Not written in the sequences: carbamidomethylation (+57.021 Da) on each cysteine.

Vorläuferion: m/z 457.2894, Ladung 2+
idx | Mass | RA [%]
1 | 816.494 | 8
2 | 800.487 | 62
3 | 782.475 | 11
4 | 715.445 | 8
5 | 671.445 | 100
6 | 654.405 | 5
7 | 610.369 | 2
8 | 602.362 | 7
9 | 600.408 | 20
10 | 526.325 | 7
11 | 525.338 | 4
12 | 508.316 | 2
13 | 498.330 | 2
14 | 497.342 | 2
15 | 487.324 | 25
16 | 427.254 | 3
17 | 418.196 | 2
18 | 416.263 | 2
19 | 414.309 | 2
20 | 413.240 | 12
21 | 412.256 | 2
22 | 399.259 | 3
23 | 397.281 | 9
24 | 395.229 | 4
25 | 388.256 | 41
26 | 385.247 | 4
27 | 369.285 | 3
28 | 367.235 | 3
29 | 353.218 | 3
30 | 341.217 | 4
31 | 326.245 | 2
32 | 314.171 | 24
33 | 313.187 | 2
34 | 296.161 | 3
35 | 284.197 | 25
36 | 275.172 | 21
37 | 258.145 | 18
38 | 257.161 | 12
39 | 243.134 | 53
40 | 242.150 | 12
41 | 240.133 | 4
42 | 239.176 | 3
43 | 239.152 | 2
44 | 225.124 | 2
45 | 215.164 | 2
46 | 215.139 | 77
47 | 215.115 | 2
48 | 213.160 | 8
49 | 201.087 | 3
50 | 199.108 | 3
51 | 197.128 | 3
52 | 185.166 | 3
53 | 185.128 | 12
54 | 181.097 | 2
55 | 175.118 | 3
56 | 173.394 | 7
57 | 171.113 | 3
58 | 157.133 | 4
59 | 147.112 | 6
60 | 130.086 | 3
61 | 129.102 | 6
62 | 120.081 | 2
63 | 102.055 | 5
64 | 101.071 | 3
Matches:
1) IEALVLQK (firm, 99%)
Molecular formula: C42H76N10O12
Calculated monoisotopic mass: 912.5644 Da
Precursor mass error: -0.2 ppm
Share of listed intensity explained: 86%
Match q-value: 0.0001
Residues whose order the peaks leave open: none
Fragment matches:
101.071	imm(Q)
102.055	imm(E)
129.102	y1-H2O
130.086	y1-NH3
147.112	y1
157.133	int AL-CO
185.128	int AL
185.166	int LV-CO
201.087	int EA
213.160	int LV
215.139	a2
225.124	b2-H2O
242.150	int LQ
243.134	b2
257.161	y2-H2O
258.145	y2-NH3
275.172	y2
284.197	int ALV
296.161	b3-H2O
314.171	b3
326.245	int LVL
341.217	int VLQ
388.256	y3
397.281	int ALVL
399.259	a4
413.240	int EALV
427.254	b4
487.324	y4
498.330	a5
508.316	b5-H2O
526.325	b5
600.408	y5
671.445	y6
782.475	y7-H2O
800.487	y7

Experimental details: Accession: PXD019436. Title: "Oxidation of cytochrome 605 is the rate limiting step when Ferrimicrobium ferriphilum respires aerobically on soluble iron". Sample from Ferrimicrobium acidiphilum DSM 19497. Peptides were produced with trypsin as the protease. The instrument in this experiment was Orbitrap Fusion; ions were fragmented by HCD.